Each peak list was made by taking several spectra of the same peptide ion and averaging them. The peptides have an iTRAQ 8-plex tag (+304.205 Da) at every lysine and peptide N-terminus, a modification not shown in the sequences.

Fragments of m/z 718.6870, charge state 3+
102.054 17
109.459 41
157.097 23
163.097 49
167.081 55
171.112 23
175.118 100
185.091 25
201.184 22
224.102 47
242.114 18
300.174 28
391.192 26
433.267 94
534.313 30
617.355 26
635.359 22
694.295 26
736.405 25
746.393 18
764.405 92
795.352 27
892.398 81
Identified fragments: y1 175.118, y3 391.192, y6 694.295, y7 795.352, y8 892.398, b1 433.267, b2 534.313, b3 635.359, b4 764.405, b3-H2O 617.355, b4-H2O 746.393, a4 736.405, int. PS-CO 157.097, int. PS-H2O 167.081, int. PS 185.091, int. SGP-H2O 224.102, int. SGP 242.114, imm. E 102.054
Potential peptides:
1. QTTEVSGPSAPTSSETDR (99%)
Mods: only the fixed ones | Theoretical neutral mass: 2153.0391 Da

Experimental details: Species: Arabidopsis thaliana. MS/MS fragmentation: HCD.